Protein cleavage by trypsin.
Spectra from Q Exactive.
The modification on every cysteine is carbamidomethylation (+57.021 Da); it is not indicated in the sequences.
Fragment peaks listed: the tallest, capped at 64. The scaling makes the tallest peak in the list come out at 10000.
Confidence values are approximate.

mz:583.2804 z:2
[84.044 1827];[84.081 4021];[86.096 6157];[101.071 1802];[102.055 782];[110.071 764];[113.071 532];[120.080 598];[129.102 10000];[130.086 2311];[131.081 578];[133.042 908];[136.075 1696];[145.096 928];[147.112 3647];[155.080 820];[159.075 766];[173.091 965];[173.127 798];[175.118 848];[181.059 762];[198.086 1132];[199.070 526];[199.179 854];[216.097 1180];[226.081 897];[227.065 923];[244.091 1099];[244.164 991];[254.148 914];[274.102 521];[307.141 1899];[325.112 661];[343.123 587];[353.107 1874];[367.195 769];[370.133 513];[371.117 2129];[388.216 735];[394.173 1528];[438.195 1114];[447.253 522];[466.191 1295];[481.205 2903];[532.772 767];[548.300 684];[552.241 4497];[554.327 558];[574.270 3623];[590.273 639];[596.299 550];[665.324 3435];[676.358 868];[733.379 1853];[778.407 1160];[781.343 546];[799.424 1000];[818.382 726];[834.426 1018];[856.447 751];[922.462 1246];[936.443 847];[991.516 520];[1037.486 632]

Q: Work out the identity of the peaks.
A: [(147.112, "y1"), (307.141, "y2"), (394.173, "y3"), (481.205, "y4"), (552.241, "y5"), (665.324, "y6"), (778.407, "y7"), (922.462, "y9"), (1037.486, "y10"), (244.091, "b2"), (129.102, "y1-18"), (130.086, "y1-17"), (226.081, "b2-18"), (227.065, "b2-17"), (370.133, "b4-18"), (371.117, "b4-17"), (596.299, "b6-18"), (101.071, "a1"), (216.097, "a2"), (574.270, "p-18(2+)"), (131.081, "AS-28 internal"), (159.075, "AS internal"), (84.044, "imm Q-17"), (84.081, "imm K-17"), (86.096, "imm L/I"), (133.042, "imm C(cam)")]

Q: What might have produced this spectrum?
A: QDGSLLASSCK, secure, 99%

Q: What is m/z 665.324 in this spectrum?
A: What appears at m/z 665.324 is y6, namely the last 6 residues (LASSCK), charge 1+.